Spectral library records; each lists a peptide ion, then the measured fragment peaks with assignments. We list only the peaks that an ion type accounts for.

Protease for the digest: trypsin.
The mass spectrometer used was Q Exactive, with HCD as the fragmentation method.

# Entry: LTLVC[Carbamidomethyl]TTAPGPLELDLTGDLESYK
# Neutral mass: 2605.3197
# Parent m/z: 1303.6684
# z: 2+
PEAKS
133.043 | 4 (imm C(cam))
197.129 | 7 (b2-H2O)
215.139 | 11 (b2)
260.106 | 6 (int VC[Carbamidomethyl])
262.086 | 5 (int C[Carbamidomethyl]T)
310.213 | 38 (b3-H2O)
314.208 | 6 (int TLV)
328.223 | 13 (b3)
365.219 | 5 (int PGPL)
373.191 | 5 (int LVC[Carbamidomethyl])
397.205 | 11 (y3)
427.292 | 15 (b4)
434.171 | 6 (int C[Carbamidomethyl]TTA)
474.240 | 6 (int TLVC[Carbamidomethyl])
494.259 | 6 (int PGPLE)
526.252 | 6 (y4)
587.326 | 6 (b5)
607.347 | 6 (int PGPLEL)
639.336 | 10 (y5)
670.361 | 5 (b6-H2O)
771.408 | 8 (b7-H2O)
811.384 | 14 (y7)
842.445 | 16 (b8-H2O)
860.456 | 7 (b8)
873.944 | 18 (y16 2+)
909.464 | 5 (y17 2+)
912.432 | 14 (y8)
1025.517 | 19 (y9)
1140.544 | 12 (y10)
1253.629 | 10 (y11)
1382.672 | 6 (y12)
1592.808 | 9 (y14)
1649.829 | 9 (y15)
1728.877 | 7 (y16-H2O)
1746.889 | 100 (y16)
1817.930 | 12 (y17)
1918.980 | 6 (y18)
END
Confidence: 99%

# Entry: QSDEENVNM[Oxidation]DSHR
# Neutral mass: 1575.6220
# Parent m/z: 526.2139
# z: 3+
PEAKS
101.071 | 31 (a1)
102.056 | 44 (imm E)
110.072 | 25 (imm H)
175.119 | 63 (y1)
188.103 | 14 (a2)
198.088 | 17 (b2-H2O)
199.072 | 33 (b2-NH3)
312.178 | 24 (y2)
313.114 | 15 (b3-H2O)
314.098 | 26 (b3-NH3)
331.140 | 16 (y5 2+)
388.162 | 43 (y6 2+)
399.211 | 66 (y3)
437.695 | 21 (y7 2+)
442.157 | 25 (b4-H2O)
514.239 | 70 (y4)
550.234 | 19 (y9-H2O 2+)
559.244 | 18 (y9 2+)
571.199 | 41 (b5-H2O)
597.276 | 44 (y5-CH4SO)
614.754 | 17 (y10-H2O 2+)
661.273 | 45 (y5)
685.243 | 86 (b6-H2O)
711.318 | 84 (y6-CH4SO)
758.293 | 22 (y6-NH3)
775.316 | 100 (y6)
784.318 | 16 (b7-H2O)
874.390 | 19 (y7)
END
Confidence: 99%

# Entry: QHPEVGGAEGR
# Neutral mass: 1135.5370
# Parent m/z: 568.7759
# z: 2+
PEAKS
101.071 | 4 (a1)
110.072 | 7 (imm H)
158.092 | 1 (y1-NH3)
175.119 | 5 (y1)
199.108 | 2 (int PE-CO)
227.102 | 5 (int PE)
232.141 | 6 (y2)
238.130 | 2 (a2)
248.114 | 28 (b2-H2O)
249.098 | 46 (b2-NH3)
266.125 | 12 (b2)
326.174 | 3 (int PEV)
436.218 | 11 (y9 2+)
475.193 | 3 (b4-NH3)
489.242 | 2 (y5)
495.742 | 3 (y10-H2O 2+)
504.747 | 3 (y10 2+)
546.264 | 13 (y6)
559.771 | 12 (parent-H2O 2+)
560.267 | 17 (parent-NH3 2+)
574.263 | 2 (b5-NH3)
645.332 | 12 (y7)
774.375 | 5 (y8)
854.404 | 3 (y9-NH3)
871.428 | 100 (y9)
END
Confidence: 99%

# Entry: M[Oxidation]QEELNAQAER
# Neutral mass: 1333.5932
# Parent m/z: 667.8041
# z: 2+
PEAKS
212.103 | 20 (b2-CH4SO)
259.075 | 20 (b2-NH3)
276.101 | 48 (b2)
375.198 | 22 (y3)
405.140 | 27 (b3)
503.258 | 19 (y4)
534.186 | 19 (b4)
574.298 | 32 (y5)
688.337 | 76 (y6)
801.424 | 60 (y7)
930.467 | 72 (y8)
1059.509 | 100 (y9)
END
Confidence: 99%

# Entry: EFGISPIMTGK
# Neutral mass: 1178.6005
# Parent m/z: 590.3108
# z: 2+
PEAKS
102.056 | 10 (a1)
120.081 | 70 (imm F)
129.103 | 28 (y1-H2O)
130.087 | 14 (y1-NH3)
147.113 | 33 (y1)
204.134 | 14 (y2)
249.124 | 68 (a2)
258.145 | 14 (int GIS)
259.109 | 37 (b2-H2O)
277.119 | 15 (b2)
298.176 | 11 (int ISP)
305.183 | 28 (y3)
334.141 | 14 (b3)
429.218 | 11 (b4-H2O)
436.224 | 31 (y4)
516.246 | 12 (b5-H2O)
646.361 | 61 (y6)
715.387 | 9 (y7-H2O)
733.393 | 100 (y7)
903.499 | 44 (y9)
END
Confidence: 90%

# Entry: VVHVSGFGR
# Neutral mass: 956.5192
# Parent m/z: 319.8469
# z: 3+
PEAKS
110.072 | 65 (imm H)
112.087 | 9 (imm R-NH3)
120.081 | 100 (imm F)
158.093 | 12 (y1-NH3)
175.119 | 36 (y1)
209.140 | 30 (int VH-CO)
215.114 | 12 (y2-NH3)
232.141 | 34 (y2)
237.135 | 72 (int VH)
318.190 | 4 (b3-H2O)
336.204 | 34 (b3)
379.209 | 15 (y3)
380.199 | 46 (y7 2+)
429.731 | 10 (y8 2+)
436.229 | 23 (y4)
505.249 | 4 (y5-H2O)
523.263 | 53 (y5)
604.318 | 4 (y6-H2O)
622.331 | 68 (y6)
END
Confidence: 99%